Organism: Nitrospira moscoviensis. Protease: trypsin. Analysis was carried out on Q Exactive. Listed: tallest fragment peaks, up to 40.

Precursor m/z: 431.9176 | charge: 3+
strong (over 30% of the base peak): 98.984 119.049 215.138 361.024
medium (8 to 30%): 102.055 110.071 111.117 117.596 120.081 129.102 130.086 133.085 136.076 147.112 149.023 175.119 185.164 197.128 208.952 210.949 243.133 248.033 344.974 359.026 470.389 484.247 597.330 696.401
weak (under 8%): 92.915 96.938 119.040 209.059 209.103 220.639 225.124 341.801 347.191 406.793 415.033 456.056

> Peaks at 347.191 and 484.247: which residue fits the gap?
It works out to 137.056, which fits histidine (H) (residue mass 137.059).

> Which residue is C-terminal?
That is lysine (K).

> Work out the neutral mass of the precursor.
It comes to 1292.731 Da, via (m/z − 1.00728) × 3.

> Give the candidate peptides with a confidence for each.
ELLELVLHAEK
Probability: 0.99
Other candidates: none close

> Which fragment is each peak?
a1 at 102.055, immonium H at 110.071, y1-H2O at 129.102, y1-NH3 at 130.086, y1 at 147.112, a2 at 215.138, b2-H2O at 225.124, b2 at 243.133, y3 at 347.191, y4 at 484.247, y5 at 597.330, y6 at 696.401

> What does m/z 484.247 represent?
The ion y4 accounts for m/z 484.247: the last 4 residues (HAEK), charge 1+.

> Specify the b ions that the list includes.
b2.

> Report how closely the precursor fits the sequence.
-2.3 ppm, based on a calculated m/z of 431.9186.

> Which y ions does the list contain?
y1, y3, y4, y5 and y6.